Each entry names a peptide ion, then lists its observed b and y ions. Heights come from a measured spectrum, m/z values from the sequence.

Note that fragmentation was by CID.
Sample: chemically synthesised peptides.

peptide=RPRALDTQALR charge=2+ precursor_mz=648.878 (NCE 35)
(254.1611,11%) b2
(561.8226,11%) b10++
(570.8278,68%) y10++
(588.3464,100%) y5
(594.3834,21%) b5
(709.4104,53%) b6
(810.4581,5%) b7
(887.4945,16%) y8
(1043.5956,11%) y9
(1122.6378,11%) b10
(1140.6484,11%) y10

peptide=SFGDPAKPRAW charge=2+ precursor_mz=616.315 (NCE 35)
(205.0972,2%) y1
(235.1077,16%) b2
(276.1343,2%) y2
(292.1292,6%) b3
(329.1952,2%) y5++
(364.7137,1%) y6++
(407.1561,20%) b4
(413.2401,98%) y7++
(432.2354,4%) y3
(470.7536,9%) y8++
(478.7511,8%) b9++
(499.2643,35%) y9++
(504.2089,3%) b5
(514.2696,7%) b10++
(529.2881,87%) y4
(572.7985,10%) y10++
(575.2460,14%) b6
(657.3831,15%) y5
(703.3409,9%) b7
(728.4202,8%) y6
(825.4730,100%) y7
(940.4999,2%) y8
(956.4948,1%) b9
(997.5214,11%) y9

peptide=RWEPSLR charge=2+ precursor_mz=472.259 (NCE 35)
(175.1190,73%) y1
(285.1452,2%) b4++
(288.2030,10%) y2
(328.6612,2%) b5++
(343.1877,63%) b2
(375.2350,3%) y3
(385.2032,3%) b6++
(394.2085,2%) y6++
(569.2831,4%) b4
(601.3304,27%) y5
(656.3151,43%) b5
(769.3992,99%) b6
(787.4097,100%) y6

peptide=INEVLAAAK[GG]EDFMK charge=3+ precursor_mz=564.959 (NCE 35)
(213.1145,2%) y3++
(228.1343,10%) b2
(270.6280,2%) y4++
(278.1533,4%) y2
(335.1493,1%) y5++
(357.1768,8%) b3
(425.2217,10%) y3
(456.2453,20%) b4
(491.7368,16%) y7++
(512.7929,6%) b9++
(527.2553,61%) y8++
(540.2487,22%) y4
(569.3293,2%) b5
(577.3142,2%) b10++
(619.3159,51%) y10++
(634.8277,5%) b11++
(640.3665,8%) b6
(669.2913,46%) y5
(708.3619,17%) b12++
(711.4036,6%) b7
(733.3714,100%) y12++
(773.8821,11%) b13++
(782.4407,9%) b8
(790.3929,45%) y13++
(911.4291,6%) y6
(982.4662,4%) y7
(1053.5033,3%) y8
(1124.5405,2%) y9

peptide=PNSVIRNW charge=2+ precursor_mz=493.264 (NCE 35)
(205.0972,5%) y1
(212.1030,23%) b2
(299.1350,15%) b3
(319.1401,6%) y2
(334.1979,3%) b6++
(344.2005,2%) y5++
(387.7165,2%) y6++
(391.2194,11%) b7++
(398.2034,20%) b4
(444.7379,14%) y7++
(475.2412,100%) y3
(511.2875,7%) b5
(588.3253,61%) y4
(667.3886,11%) b6
(687.3937,26%) y5
(774.4257,58%) y6
(781.4315,9%) b7
(888.4686,17%) y7

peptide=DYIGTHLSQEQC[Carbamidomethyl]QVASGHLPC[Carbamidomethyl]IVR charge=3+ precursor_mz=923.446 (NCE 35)
(279.0975,2%) b2
(392.1816,1%) b3
(444.2165,2%) b8++
(447.7525,8%) y7++
(449.2031,4%) b4
(508.2458,1%) b9++
(519.7793,5%) y9++
(547.3021,5%) y4
(550.2507,3%) b5
(555.2979,12%) y10++
(572.7671,3%) b10++
(604.8320,5%) y11++
(636.7964,2%) b11++
(644.3549,100%) y5
(668.8613,9%) y12++
(687.3097,12%) b6
(716.8117,4%) b12++
(748.8766,8%) y13++
(757.4389,32%) y6
(780.8410,5%) b13++
(800.3937,32%) b7
(812.9059,15%) y14++
(830.3752,5%) b14++
(865.8938,4%) b15++
(877.4272,12%) y15++
(887.4258,18%) b8
(894.4978,15%) y7
(909.4098,9%) b16++
(941.4565,7%) y16++
(951.5193,22%) y8
(984.9725,86%) y17++
(1006.4500,33%) b18++
(1015.4843,7%) b9
(1038.5513,35%) y9
(1041.5146,56%) y18++
(1062.9919,56%) b19++
(1109.5884,55%) y10
(1111.5184,14%) b20++
(1144.5270,10%) b10
(1160.5679,10%) y20++
(1189.0786,45%) y21++
(1191.5337,6%) b21++
(1208.6569,11%) y11
(1245.6206,7%) y22++
(1248.0757,5%) b22++
(1272.5854,12%) b11
(1297.6100,19%) b23++
(1327.1523,2%) y23++
(1336.7155,4%) y12
(1432.6162,3%) b12
(1496.7461,1%) y13
(1560.6747,2%) b13
(1659.7432,3%) b14
(1730.7803,3%) b15
(1874.8337,1%) b17

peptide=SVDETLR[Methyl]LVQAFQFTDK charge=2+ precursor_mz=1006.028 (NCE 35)
(302.1347,2%) b3
(363.1874,10%) y3
(431.1772,1%) b4
(464.7585,2%) b8++
(492.7429,10%) y8++
(510.2558,23%) y4
(532.2249,1%) b5
(542.2771,3%) y9++
(598.8192,2%) y10++
(613.8406,6%) b11++
(638.3144,12%) y5
(645.3090,2%) b6
(687.3748,8%) b12++
(751.4041,5%) b13++
(785.3828,16%) y6
(790.9434,10%) y13++
(815.4258,12%) b7
(824.9383,10%) b14++
(855.4647,100%) y14++
(856.4199,34%) y7
(875.4622,16%) b15++
(912.9781,19%) y15++
(928.5098,11%) b8
(932.9756,6%) b16++
(962.5124,29%) y16++
(984.4785,77%) y8
(1027.5782,37%) b9
(1083.5470,12%) y9
(1155.6368,46%) b10
(1196.6310,9%) y10
(1226.6740,30%) b11
(1366.7478,3%) y11
(1373.7423,42%) b12
(1479.8318,6%) y12
(1501.8009,42%) b13
(1648.8694,6%) b14
(1749.9170,9%) b15
(1864.9440,10%) b16